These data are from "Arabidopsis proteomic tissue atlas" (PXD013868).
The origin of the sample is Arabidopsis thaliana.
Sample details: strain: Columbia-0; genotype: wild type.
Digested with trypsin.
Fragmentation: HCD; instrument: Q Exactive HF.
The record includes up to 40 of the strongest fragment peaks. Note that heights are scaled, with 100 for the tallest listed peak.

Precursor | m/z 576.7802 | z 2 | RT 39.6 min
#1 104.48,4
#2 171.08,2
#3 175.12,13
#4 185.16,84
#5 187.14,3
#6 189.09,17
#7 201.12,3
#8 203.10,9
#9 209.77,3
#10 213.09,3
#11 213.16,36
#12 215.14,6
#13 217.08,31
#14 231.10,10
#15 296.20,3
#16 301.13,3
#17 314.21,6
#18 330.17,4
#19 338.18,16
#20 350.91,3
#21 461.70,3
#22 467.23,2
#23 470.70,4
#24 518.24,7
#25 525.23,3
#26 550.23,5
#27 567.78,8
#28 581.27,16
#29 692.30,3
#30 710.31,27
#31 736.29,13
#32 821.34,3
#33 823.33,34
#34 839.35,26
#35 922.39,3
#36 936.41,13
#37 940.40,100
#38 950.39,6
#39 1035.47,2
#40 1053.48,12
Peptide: VLTEENEYR
How sure: 99%
PTMs: none; Molecular formula: C49H77N13O19; Theoretical neutral mass: 1151.5459 Da; Precursor error: -0.0 ppm; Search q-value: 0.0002
Annotated peaks:
#1 104.48,4 "none"
#2 171.08,2 "none"
#3 175.12,13 "y(1)"
#4 185.16,84 "a(2)"
#5 187.14,3 "int(LT-CO)"
#6 189.09,17 "none"
#7 201.12,3 "none"
#8 203.10,9 "int(TE-CO)"
#9 209.77,3 "none"
#10 213.09,3 "int(TE-H2O)"
#11 213.16,36 "b(2)"
#12 215.14,6 "int(LT)"
#13 217.08,31 "none"
#14 231.10,10 "int(TE)"
#15 296.20,3 "b(3)-H2O"
#16 301.13,3 "none"
#17 314.21,6 "b(3)"
#18 330.17,4 "none"
#19 338.18,16 "y(2)"
#20 350.91,3 "none"
#21 461.70,3 "y(7)-H2O++"
#22 467.23,2 "y(3)"
#23 470.70,4 "y(7)++"
#24 518.24,7 "y(8)-H2O++"
#25 525.23,3 "none"
#26 550.23,5 "none"
#27 567.78,8 "p-H2O++"
#28 581.27,16 "y(4)"
#29 692.30,3 "y(5)-H2O"
#30 710.31,27 "y(5)"
#31 736.29,13 "none"
#32 821.34,3 "y(6)-H2O"
#33 823.33,34 "none"
#34 839.35,26 "y(6)"
#35 922.39,3 "y(7)-H2O"
#36 936.41,13 "none"
#37 940.40,100 "y(7)"
#38 950.39,6 "none"
#39 1035.47,2 "y(8)-H2O"
#40 1053.48,12 "y(8)"